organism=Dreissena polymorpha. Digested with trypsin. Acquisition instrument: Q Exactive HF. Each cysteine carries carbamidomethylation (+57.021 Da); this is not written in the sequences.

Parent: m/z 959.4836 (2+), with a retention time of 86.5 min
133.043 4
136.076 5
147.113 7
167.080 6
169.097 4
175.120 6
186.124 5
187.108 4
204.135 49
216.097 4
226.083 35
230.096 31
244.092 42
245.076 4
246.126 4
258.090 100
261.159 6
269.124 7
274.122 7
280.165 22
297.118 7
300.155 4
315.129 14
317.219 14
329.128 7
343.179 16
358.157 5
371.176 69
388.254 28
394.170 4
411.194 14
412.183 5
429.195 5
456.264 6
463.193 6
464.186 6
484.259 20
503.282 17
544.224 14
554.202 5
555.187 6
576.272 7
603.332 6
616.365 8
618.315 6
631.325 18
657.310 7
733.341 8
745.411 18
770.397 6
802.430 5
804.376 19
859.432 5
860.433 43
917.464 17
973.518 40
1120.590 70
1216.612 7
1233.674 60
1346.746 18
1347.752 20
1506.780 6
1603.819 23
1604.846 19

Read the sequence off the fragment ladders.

From precursor m/z 959.4836 and charge 2+, the neutral mass comes to 1916.953 Da.

Start at 19.018 (water plus a proton) and follow the y series from the C-terminus:
y1 147.113: +128.095 = K
y2 204.135: +57.022 = G
y3 317.219: +113.084 = L/I
y4 388.254: +71.035 = A
y5 503.282: +115.028 = D
y6 616.365: +113.083 = L/I
y7 745.411: +129.046 = E
y8 860.433: +115.022 = D
y9 973.518: +113.085 = L/I
y10 1120.590: +147.072 = F
y11 1233.674: +113.084 = L/I
y12 1346.746: +113.072 = L/I
y13 1506.780: +160.034 = C(+57.02)
y14 1603.819: +97.039 = P
Step from the final y ion to the whole peptide (MH+): 314.14 = tentatively Q + W, order unknown

From the N-terminus, the b series, with one proton (1.007) as its origin:
b2 244.092: +243.085 = tentatively D + Q, or E + N, or G + W, order unknown
b3 315.129: +71.037 = A
b4 412.183: +97.054 = P

What the steps support is (243.085 Da)APCLLFLDELDALGK; they leave the rest open. L = Leu or Ile.

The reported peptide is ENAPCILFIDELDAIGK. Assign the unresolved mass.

- EN: calculated 243.086, observed 243.085
Whole peptide: calculated 1916.955 Da, measured 1916.953.

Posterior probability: 99%
Labelled peaks: 133.043 immonium C(cam), 147.113 y1, 169.097 AP internal, 186.124 y2-18, 187.108 y2-17, 204.135 y2, 216.097 a2, 226.083 b2-18, 230.096 PC-28 internal, 244.092 b2, 245.076 DE internal, 246.126 CI-28 internal, 258.090 PC internal, 261.159 LF internal, 274.122 CI internal, 297.118 b3-18, 300.155 LDA internal, 315.129 b3, 317.219 y3, 329.128 APC internal, 371.176 PCI internal, 388.254 y4, 394.170 b4-18, 412.183 b4, 429.195 ELDA internal, 484.259 PCIL internal, 503.282 y5, 554.202 b5-18, 555.187 b5-17, 616.365 y6, 631.325 PCILF internal, 745.411 y7, 802.430 y14^2+, 860.433 y8, 973.518 y9, 1120.590 y10, 1233.674 y11, 1346.746 y12, 1347.752 y12 iso1, 1506.780 y13, 1603.819 y14